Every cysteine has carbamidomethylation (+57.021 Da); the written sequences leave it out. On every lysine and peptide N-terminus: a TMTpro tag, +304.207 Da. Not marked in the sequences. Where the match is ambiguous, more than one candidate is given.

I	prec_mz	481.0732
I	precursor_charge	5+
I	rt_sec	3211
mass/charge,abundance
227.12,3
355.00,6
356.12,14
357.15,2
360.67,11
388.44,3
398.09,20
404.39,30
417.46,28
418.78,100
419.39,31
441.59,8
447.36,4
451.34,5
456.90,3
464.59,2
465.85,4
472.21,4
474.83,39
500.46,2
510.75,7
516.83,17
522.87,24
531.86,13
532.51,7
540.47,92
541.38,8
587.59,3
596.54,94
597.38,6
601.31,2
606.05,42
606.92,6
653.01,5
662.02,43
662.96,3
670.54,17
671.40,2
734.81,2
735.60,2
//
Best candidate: VKPEEMMDERPK
How sure: confident, 99%
Mods: only the fixed ones | Formula: C86[13C]21H180N20[15N]6O30S2 | Monoisotopic mass: 2400.3327 Da | Matched intensity: 75% | Cleavages seen: 8 of 11 | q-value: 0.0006 | Source protein: Apoptotic chromatin condensation inducer in the nucleus (ACIN1, Q9UKV3) | Species: Homo sapiens | Neutral mass: 2400.330 Da | Order not shown by the fragments: V1-K2, E9-P11
Ions assigned:
418.78: b(2)++
596.54: b(5)++
540.47: y(6)++
662.02: b(6)++
606.05: y(7)++
474.83: y(5)++
404.39: b(1) or y(7)+++
417.46: y(4)++
522.87: y(10)+++ or b(4)-H2O++
670.54: y(8)++
531.86: b(4)++ or y(6)-NH3++
360.67: y(6)+++
451.34: y(1)
734.81: y(9)++

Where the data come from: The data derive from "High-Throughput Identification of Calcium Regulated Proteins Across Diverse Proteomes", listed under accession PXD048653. The sample material stems from Homo sapiens. Recorded for this sample: strain: HEK293T; material: cell lysate, soluble fraction after heating; treatment: thermal gradient 42-62 °C (PISA); fraction: 3. Digestion protease: trypsin. Setup: Orbitrap Eclipse, CID. Fragment tolerance: 0.5 m/z.